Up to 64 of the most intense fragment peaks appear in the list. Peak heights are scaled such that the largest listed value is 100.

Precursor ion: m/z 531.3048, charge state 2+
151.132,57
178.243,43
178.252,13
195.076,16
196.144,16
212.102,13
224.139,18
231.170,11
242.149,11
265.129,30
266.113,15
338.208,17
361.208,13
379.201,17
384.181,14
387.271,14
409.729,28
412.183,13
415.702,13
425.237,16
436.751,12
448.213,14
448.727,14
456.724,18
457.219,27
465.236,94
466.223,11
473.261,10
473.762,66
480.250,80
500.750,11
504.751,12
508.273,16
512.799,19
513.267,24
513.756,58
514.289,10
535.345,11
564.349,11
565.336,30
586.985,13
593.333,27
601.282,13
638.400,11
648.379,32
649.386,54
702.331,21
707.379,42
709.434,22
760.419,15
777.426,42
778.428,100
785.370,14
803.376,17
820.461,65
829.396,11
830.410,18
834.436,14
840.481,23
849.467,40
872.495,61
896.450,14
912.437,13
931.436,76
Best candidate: QIINITMTK
P(correct): 99%
Molecular formula: C46H84N12O14S; Precursor mass error: -0.0 ppm; Backbone bonds with an ion: 5 of 8; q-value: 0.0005; Taxon: Homo sapiens; Measured neutral mass: 1060.595 Da; Residues the ladder does not order: Q1-I2, M7-K9
Fragment annotation:
151.132,57 (?)
178.243,43 (?)
178.252,13 (?)
195.076,16 (?)
196.144,16 (?)
212.102,13 (?)
224.139,18 (b2-H2O)
231.170,11 (?)
242.149,11 (b2)
265.129,30 (?)
266.113,15 (?)
338.208,17 (b3-NH3)
361.208,13 (?)
379.201,17 (y3)
384.181,14 (?)
387.271,14 (?)
409.729,28 (?)
412.183,13 (?)
415.702,13 (?)
425.237,16 (?)
436.751,12 (?)
448.213,14 (?)
448.727,14 (?)
456.724,18 (?)
457.219,27 (?)
465.236,94 (?)
466.223,11 (?)
473.261,10 (?)
473.762,66 (?)
480.250,80 (y4)
500.750,11 (?)
504.751,12 (?)
508.273,16 (?)
512.799,19 (?)
513.267,24 (?)
513.756,58 (?)
514.289,10 (?)
535.345,11 (?)
564.349,11 (b5-H2O)
565.336,30 (b5-NH3)
586.985,13 (?)
593.333,27 (y5)
601.282,13 (?)
638.400,11 (?)
648.379,32 (?)
649.386,54 (?)
702.331,21 (?)
707.379,42 (y6)
709.434,22 (?)
760.419,15 (?)
777.426,42 (?)
778.428,100 (?)
785.370,14 (?)
803.376,17 (?)
820.461,65 (y7)
829.396,11 (?)
830.410,18 (?)
834.436,14 (?)
840.481,23 (?)
849.467,40 (?)
872.495,61 (?)
896.450,14 (?)
912.437,13 (?)
931.436,76 (?)
Probably co-isolated: NPAENFRVL/2 at m/z 530.28, with b2 (212.102) | y2 (231.170) | y3 (387.271) | b4 (412.183) | y5 (648.379) | y6 (777.426) | b7 (829.396)

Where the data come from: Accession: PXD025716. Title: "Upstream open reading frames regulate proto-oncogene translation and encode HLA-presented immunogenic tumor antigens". The sample was obtained from Homo sapiens. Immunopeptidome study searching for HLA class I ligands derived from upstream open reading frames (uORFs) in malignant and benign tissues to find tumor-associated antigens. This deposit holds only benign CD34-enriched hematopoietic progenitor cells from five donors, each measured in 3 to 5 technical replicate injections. The sample: material: CD34-enriched hematopoietic progenitor cells from mobilized blood; clinical group: benign (no hematological malignancy); extract: HLA class I peptides (W6/32 immunoaffinity); method: nano-LC-MS/MS, Orbitrap Fusion Lumos, CID, positive. Enzyme: none (no digestion step). Peptide fragmentation: CID.